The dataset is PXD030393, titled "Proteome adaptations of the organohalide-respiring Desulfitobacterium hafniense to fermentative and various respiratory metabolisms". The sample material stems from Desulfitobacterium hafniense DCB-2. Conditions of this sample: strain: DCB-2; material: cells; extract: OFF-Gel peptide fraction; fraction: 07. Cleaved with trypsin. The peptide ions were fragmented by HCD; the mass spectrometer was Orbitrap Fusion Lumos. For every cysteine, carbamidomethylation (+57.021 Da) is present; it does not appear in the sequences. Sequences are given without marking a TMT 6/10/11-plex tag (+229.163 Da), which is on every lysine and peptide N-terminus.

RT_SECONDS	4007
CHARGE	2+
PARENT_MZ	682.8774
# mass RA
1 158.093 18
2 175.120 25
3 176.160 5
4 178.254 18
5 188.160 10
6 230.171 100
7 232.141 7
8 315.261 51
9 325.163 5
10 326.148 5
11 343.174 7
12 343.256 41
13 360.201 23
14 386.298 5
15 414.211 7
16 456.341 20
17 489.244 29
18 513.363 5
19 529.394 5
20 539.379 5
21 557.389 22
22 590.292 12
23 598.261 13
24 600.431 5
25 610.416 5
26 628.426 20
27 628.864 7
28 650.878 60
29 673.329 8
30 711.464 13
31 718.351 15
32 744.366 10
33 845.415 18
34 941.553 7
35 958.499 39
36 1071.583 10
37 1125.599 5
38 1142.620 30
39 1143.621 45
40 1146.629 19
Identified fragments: {"175.120": "y1 +R", "232.141": "y2 +G", "360.201": "y3 +Q", "489.244": "y4 +E", "590.292": "y5 +T", "343.256": "b1 +I", "456.341": "b2 +L", "557.389": "b3 +T", "628.426": "b4 +A", "158.093": "y1-NH3", "343.174": "y3-NH3", "673.329": "y6-CH4SO", "744.366": "y7-CH4SO", "845.415": "y8-CH4SO", "958.499": "y9-CH4SO", "539.379": "b3-H2O", "610.416": "b4-H2O", "711.464": "b5-CH4SO", "941.553": "b7-CH4SO", "315.261": "a1", "529.394": "a3", "600.431": "a4", "650.878": "precursor-CH4SO^2", "230.171": "tag ion"}
Candidate peptides: {"ILTAM[Oxidation]TEQGR": "near certain"}
Modified residues: oxidation on M5 | Molecular formula: C54[13C]4H102N15[15N]O19S | Monoisotopic mass: 1363.7332 Da | Mass error: +5.1 ppm | Bond coverage: 9 of 9 | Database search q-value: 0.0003 | Species: Desulfitobacterium hafniense | Termini: one end was not made by the enzyme